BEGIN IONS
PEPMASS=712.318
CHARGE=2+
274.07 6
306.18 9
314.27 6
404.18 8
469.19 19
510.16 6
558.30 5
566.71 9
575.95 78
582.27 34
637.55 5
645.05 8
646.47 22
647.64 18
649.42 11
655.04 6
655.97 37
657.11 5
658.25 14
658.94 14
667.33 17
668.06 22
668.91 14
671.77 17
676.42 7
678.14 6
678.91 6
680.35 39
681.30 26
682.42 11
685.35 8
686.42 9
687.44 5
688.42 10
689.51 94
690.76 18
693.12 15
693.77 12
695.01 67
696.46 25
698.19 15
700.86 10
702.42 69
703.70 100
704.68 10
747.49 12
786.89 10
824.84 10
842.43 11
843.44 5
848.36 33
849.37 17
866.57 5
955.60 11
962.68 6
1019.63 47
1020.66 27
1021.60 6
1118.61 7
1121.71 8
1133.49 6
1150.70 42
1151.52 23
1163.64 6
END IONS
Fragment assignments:
y2 +MR 306.18
y3 +Y 469.19
y4 +L 582.27
y6 +HE 848.36
y8 +GN 1019.63
y8(2+) 510.16
y9 +M 1150.70
y10(2+) +C[Carbamidomethyl] 655.97
b2 +LC[Carbamidomethyl] 274.07
b7 842.43
b9 +LY 1118.61
y9-NH3 1133.49
b5-H2O 558.30
y9(2+) or b5 575.95
precursor-H2O(2+) 703.70
b7 13C 843.44
y6 13C 849.37
y8 13C 1020.66
y9 13C 1151.52
Putative IDs:
1. LC[Carbamidomethyl]MGNHELYMR (confidence 99%)
Calculated mass: 1422.6206 Da | Intensity explained: 41% | Neutral mass: 1422.621 Da

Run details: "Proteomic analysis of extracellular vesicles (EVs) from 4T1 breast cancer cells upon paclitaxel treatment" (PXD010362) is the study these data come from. Organism(s): Mus musculus. Tandem mass spectra were obtained on LTQ Orbitrap Elite. Low-resolution MS/MS; allow 0.5 m/z on fragment masses.